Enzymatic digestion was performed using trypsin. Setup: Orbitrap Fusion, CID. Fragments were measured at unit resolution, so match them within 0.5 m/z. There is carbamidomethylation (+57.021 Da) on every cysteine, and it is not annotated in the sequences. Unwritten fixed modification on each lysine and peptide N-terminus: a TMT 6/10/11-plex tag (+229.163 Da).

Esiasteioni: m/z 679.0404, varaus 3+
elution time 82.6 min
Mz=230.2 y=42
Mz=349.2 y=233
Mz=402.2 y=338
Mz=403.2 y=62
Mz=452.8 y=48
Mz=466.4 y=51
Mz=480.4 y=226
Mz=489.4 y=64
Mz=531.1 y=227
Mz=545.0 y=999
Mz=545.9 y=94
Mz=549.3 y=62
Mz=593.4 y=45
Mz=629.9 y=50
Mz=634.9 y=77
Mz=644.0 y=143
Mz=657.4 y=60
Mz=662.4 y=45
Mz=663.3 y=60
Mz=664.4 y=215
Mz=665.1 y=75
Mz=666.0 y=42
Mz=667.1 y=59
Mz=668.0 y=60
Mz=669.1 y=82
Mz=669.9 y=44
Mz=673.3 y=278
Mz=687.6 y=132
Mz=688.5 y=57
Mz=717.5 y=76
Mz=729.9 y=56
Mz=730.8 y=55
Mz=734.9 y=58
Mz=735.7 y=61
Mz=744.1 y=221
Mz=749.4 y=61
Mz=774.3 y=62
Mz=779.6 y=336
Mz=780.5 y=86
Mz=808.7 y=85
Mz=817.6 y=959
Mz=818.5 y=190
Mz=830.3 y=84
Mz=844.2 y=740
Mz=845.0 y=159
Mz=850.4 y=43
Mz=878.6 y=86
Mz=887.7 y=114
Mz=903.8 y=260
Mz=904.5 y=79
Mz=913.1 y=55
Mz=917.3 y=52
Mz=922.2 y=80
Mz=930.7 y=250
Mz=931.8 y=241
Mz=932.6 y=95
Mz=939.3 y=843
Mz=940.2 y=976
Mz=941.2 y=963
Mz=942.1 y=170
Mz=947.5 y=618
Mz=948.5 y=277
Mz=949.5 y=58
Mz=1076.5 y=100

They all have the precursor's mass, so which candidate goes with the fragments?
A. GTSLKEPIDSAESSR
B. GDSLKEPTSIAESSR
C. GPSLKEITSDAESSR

Option B.

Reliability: 99%
Peak annotations: [(349.2, "y3"), (549.3, "y5"), (662.4, "y6"), (749.4, "y7"), (850.4, "y8"), (947.5, "y9"), (1076.5, "y10"), (717.5, "y11(2+)"), (774.3, "y12(2+)"), (817.6, "y13(2+)"), (402.2, "b2"), (489.4, "b3"), (480.4, "b5(2+)"), (545.0, "b6(2+)"), (593.4, "b7(2+)"), (644.0, "b8(2+)"), (687.6, "b9(2+)"), (744.1, "b10(2+)"), (779.6, "b11(2+)"), (844.2, "b12(2+)"), (887.7, "b13(2+)"), (808.7, "y13-H2O(2+)"), (878.6, "b13-H2O(2+)"), (922.2, "b14-H2O(2+)"), (673.3, "parent-H2O(3+)"), (403.2, "b2 iso1"), (948.5, "y9 iso1")]